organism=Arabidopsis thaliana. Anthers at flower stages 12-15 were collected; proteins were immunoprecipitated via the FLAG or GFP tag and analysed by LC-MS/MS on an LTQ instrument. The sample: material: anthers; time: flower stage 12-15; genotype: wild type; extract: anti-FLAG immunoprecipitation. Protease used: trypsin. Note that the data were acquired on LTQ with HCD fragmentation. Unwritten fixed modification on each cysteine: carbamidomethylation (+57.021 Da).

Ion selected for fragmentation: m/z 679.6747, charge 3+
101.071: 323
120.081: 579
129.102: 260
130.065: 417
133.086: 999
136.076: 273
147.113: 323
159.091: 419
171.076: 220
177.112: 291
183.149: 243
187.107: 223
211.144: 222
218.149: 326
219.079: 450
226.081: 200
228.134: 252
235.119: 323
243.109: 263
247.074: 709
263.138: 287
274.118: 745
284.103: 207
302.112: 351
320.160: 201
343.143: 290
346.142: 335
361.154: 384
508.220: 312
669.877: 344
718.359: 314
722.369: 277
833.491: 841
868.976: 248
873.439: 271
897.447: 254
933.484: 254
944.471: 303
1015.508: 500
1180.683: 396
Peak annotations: 120.08 = F immonium, 361.15 = b(3), 218.15 = y(2), 147.11 = y(1), 101.07 = Q immonium, 718.36 = b(6), 508.22 = b(4), 343.14 = b(3)-H2O, 722.37 = y(6), 129.10 = y(1)-H2O
Best hit: CTVFPLVQNQQFEEVAK, good
Modified residues: only the fixed ones; Elemental formula: C91H141N23O28S; Monoisotopic mass: 2036.0037 Da; Mass error: -0.7 ppm; Explained intensity: 23%; Backbone bonds with an ion: 6 of 16; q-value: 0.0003; Organism: Arabidopsis thaliana; Precursor neutral mass: 2036.002 Da